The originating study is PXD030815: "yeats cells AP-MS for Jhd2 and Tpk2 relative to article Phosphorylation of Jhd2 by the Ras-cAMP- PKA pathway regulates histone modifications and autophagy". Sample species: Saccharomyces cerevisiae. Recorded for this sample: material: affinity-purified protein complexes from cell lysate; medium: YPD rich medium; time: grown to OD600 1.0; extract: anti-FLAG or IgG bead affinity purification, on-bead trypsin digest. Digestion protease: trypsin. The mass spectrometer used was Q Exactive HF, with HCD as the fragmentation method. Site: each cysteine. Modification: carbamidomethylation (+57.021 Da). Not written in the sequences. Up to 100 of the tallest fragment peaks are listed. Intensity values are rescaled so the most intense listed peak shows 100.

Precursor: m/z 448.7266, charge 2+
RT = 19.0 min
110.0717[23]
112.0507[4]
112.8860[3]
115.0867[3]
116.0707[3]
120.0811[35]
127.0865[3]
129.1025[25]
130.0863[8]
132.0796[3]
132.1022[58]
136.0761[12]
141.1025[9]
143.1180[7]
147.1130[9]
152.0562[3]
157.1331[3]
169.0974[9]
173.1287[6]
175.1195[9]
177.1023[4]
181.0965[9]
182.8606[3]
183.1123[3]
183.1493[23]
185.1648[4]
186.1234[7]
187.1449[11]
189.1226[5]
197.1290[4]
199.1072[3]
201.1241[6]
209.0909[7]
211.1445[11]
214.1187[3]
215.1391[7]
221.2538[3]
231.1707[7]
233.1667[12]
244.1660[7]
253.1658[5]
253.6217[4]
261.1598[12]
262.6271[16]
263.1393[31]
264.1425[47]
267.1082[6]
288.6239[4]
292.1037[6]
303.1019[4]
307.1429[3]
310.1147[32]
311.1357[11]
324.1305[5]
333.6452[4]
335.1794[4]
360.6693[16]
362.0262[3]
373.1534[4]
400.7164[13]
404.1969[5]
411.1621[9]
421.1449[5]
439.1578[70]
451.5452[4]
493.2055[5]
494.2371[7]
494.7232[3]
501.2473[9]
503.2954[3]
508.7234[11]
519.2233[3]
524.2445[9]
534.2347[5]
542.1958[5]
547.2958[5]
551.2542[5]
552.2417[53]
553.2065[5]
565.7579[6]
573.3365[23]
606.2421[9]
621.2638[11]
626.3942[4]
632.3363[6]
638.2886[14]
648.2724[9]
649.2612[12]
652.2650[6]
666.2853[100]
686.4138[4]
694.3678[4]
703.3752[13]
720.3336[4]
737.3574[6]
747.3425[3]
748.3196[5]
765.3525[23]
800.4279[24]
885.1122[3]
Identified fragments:
- 132.10: y1
- 231.17: y2
- 310.11: b3
- 439.16: b4
- 552.24: b5
- 666.29: b6
- 333.65: b6++
- 765.35: b7
- 292.10: b3-H2O
- 421.14: b4-H2O
- 534.23: b5-H2O
- 648.27: b6-H2O
- 649.26: b6-NH3
- 747.34: b7-H2O
- 748.32: b7-NH3
- 411.16: a4
- 524.24: a5
- 638.29: a6
- 737.36: a7
- 324.13: int. GHE
- 494.24: int. HEIN
- 110.07: imm. H
Suggested sequence: DGHEINVL 0.98
Molecular formula: C38H61N11O14
Calculated monoisotopic mass: 895.4399 Da
Mass error: -1.4 ppm
Cleavages seen: 5 of 7
From protein: UTP--glucose-1-phosphate uridylyltransferase (UGP1, P32861)
Position in protein: 351-358
Measured neutral mass: 895.439 Da
Order taken from the database: D1-H3